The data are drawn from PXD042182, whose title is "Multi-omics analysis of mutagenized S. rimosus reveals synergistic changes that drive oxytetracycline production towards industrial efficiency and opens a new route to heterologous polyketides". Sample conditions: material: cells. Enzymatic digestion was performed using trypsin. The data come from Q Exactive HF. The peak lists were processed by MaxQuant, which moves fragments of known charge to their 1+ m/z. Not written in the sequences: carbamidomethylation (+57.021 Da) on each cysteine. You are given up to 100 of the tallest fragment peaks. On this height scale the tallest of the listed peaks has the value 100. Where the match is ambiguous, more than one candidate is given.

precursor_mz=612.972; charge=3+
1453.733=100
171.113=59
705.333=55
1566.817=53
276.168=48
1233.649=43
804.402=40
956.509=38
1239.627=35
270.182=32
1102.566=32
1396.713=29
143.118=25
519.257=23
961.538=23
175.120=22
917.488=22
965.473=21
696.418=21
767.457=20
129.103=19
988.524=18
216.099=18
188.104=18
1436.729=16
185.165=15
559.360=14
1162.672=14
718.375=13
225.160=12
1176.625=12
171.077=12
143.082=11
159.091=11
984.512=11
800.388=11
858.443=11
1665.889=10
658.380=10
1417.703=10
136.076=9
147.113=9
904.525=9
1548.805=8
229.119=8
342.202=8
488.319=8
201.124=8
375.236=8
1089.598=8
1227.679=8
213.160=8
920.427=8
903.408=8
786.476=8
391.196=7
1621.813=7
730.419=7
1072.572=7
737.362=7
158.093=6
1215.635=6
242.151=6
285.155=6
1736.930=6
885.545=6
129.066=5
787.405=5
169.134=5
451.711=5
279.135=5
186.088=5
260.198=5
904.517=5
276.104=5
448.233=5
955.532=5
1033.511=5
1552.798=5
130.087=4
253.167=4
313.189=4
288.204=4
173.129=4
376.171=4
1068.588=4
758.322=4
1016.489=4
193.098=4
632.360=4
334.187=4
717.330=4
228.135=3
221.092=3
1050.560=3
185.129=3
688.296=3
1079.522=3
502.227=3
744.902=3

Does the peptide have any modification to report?
None to report.

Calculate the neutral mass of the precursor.
It comes to 1835.894 Da, via (m/z − 1.00728) × 3.

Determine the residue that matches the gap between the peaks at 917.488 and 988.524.
It works out to 71.036, which fits alanine (A) (residue mass 71.037).

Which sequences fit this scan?
NTGEPVHNAIVWQDTR, probability 0.99

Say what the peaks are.
158.093  y1-NH3
159.091  immonium W
175.120  y1
188.104  a2
216.099  b2
276.168  y2
334.187  internal PVH
391.196  y3
448.233  internal PVHN
451.711  b9-H2O++
502.227  y4-NH3
519.257  y4
705.333  y5
717.330  b7-H2O
718.375  y12++
804.402  y6
917.488  y7
920.427  b9
988.524  y8
1016.489  b10-NH3
1033.511  b10
1102.566  y9
1239.627  y10
1621.813  y14